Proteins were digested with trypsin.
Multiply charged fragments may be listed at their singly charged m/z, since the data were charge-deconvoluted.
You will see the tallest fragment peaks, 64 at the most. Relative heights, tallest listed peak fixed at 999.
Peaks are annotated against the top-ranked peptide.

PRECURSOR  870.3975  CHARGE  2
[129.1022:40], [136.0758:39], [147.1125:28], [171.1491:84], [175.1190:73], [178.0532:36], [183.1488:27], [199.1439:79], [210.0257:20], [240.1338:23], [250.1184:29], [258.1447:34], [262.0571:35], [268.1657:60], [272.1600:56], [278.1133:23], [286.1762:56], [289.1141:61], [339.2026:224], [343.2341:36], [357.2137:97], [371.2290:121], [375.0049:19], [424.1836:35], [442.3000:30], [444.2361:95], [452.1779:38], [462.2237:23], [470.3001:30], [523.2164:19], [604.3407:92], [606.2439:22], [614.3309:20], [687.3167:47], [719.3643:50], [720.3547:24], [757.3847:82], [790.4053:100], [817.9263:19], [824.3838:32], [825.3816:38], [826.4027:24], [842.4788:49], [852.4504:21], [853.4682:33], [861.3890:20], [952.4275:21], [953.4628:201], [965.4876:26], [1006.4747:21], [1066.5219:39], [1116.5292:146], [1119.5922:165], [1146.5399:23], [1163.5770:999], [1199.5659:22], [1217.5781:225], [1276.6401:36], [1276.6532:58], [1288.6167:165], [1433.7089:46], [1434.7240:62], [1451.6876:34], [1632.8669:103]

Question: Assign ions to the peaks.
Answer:
175.1190: y1+ +R
604.3407: y5+
719.3643: y6+ +D
790.4053: y7+ +A
953.4628: y8+ +Y
1116.5292: y9+ +Y
1217.5781: y10+ +T
1288.6167: y11+ +A
1451.6876: y12+ +Y
289.1141: b3+ +SSN
452.1779: b4+ +Y
523.2164: b5+ +A
1199.5659: y10-H2O+
424.1836: a4+
861.3890: parent-H2O++
136.0758: immonium Y

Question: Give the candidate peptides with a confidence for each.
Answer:
1. SSNYATYYADSVKDR (confidence 99%)